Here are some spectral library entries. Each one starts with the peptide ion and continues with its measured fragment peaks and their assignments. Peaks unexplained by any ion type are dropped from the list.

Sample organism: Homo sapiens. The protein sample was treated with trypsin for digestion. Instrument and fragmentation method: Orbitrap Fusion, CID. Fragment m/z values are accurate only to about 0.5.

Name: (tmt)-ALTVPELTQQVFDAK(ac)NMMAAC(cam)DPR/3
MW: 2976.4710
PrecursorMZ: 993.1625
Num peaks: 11
515.33 89 b3
547.29 235 y4
614.40 461 b4
689.21 254 y6
690.30 77 y6 iso1
820.34 118 y7
951.18 219 y8
957.34 142 b15^2
1079.94 999 b17^2
1216.44 175 b20^2
1409.98 113 b11
How sure: high